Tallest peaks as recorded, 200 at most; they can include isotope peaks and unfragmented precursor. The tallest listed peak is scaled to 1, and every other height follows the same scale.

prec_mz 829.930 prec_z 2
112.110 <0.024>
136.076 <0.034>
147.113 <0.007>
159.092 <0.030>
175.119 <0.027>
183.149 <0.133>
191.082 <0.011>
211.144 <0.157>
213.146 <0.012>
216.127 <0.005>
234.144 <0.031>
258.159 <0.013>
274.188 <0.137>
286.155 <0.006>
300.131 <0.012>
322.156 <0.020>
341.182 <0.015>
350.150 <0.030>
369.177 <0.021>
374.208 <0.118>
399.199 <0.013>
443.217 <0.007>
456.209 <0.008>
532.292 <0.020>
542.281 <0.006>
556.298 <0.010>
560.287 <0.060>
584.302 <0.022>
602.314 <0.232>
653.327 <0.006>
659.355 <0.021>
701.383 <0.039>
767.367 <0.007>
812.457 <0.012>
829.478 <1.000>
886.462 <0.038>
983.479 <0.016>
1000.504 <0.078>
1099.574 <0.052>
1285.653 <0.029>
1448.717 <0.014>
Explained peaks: y1 +K at 147.113, y2 +S at 234.144, y6 at 602.314, y7 +V at 701.383, y9 +GQ at 886.462, y10 +N at 1000.504, y11 +V at 1099.574, y12 +W at 1285.653, y13 +Y at 1448.717, b2 +[Delta:H(2)C(2)]-AL at 211.144, b3 +Y at 374.208, b4 +W at 560.287, b5 +V at 659.355, y6-H2O at 584.302, y10-NH3 at 983.479, b4-H2O at 542.281, a2 at 183.149, a4 at 532.292, internal WV-CO at 258.159, internal WV at 286.155, internal NGQ at 300.131, internal YW-CO at 322.156, internal YW at 350.150, internal VPDG at 369.177, internal VNGQ at 399.199, internal PDGVS at 456.209, imm Y at 136.076, imm W at 159.092
Rank 1: [Delta:H(2)C(2)]-ALYWVNGQVPDGVSK
Confidence in the match: 90%
Modified residues: an acetaldehyde adduct on the N-terminus
Calculated mass: 1657.8464 Da
Intensity explained: 50%
Protein match: Apolipoprotein B-100 (APOB, P04114)
Location: 718-732
Taxon: Homo sapiens
Observed mass: 1657.845 Da
Residues whose order the peaks leave open: A1-L2, G7-Q8, P10-V13

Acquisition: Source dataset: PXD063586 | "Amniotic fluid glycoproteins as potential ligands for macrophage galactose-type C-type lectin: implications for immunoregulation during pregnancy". Sample source (organism): Homo sapiens. The study tests whether human amniotic fluid glycoproteins bind the macrophage galactose-type C-type lectin (MGL, CLEC10A), a possible immunoregulatory route during pregnancy. Amniotic fluid proteins were isolated by MGL pull-down and by the GalNAc-binding lectins WFL and VVL, and identified by LC-MS/MS. MGL-isolated proteins were also separated by gel into fractions. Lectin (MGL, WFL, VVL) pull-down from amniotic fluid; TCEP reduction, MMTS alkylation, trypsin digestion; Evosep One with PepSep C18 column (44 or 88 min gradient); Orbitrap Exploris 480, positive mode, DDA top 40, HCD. The protein sample was treated with trypsin for digestion. MS instrument: Orbitrap Exploris 480.